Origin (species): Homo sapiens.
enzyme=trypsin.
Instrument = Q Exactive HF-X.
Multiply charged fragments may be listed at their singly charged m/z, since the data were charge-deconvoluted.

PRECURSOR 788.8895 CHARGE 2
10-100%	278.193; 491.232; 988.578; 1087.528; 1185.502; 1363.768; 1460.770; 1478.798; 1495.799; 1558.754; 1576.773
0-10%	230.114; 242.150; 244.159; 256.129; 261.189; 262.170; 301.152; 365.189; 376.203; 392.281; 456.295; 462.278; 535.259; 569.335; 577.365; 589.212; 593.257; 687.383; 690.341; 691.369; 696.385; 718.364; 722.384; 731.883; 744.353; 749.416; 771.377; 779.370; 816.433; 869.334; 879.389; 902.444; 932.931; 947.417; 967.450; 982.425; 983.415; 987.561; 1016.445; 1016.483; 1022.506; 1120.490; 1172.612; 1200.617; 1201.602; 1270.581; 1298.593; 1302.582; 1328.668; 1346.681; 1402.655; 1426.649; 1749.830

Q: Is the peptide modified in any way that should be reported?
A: Yes, the following: a heavy SILAC label on R3, phosphorylation on S5 and a SILAC label on K16.

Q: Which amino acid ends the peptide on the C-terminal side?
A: K, that is, lysine.

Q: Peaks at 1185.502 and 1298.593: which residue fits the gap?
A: Observed 113.091, residue mass 113.084, matched to leucine or isoleucine (L/I).

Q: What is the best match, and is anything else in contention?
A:
1. DSR[+6.0201]GS[+79.9663]PGGSLGGALQK[+4.0251]	0.98

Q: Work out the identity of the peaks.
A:
prec 1576.773
b5-H3PO4 491.232
y11 988.578
y15-H3PO4 1363.768
b13-H3PO4 1087.528
b13 1185.502
b14 1298.593
y2-NH3 262.170
b14-H3PO4 1200.617
b15-H3PO4 1328.668
b12-H3PO4 1016.483
y6 577.365
y3 392.281
y2-H2O 261.189
internal GAL 242.150
b15 1426.649
b5 589.212
b9-H2O 869.334
b3 365.189
y15-H2O^2 722.384
b10-H2O 982.425
b10-H3PO4 902.444
b13^2 593.257

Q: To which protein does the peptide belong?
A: Inversin (INVS, Q9Y283), residues 657 to 672.

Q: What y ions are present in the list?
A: y3, y6 and y11.

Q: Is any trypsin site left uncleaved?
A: Missed sites: 0.

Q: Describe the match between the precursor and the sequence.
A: A theoretical m/z of 788.8898 puts the error at -0.4 ppm.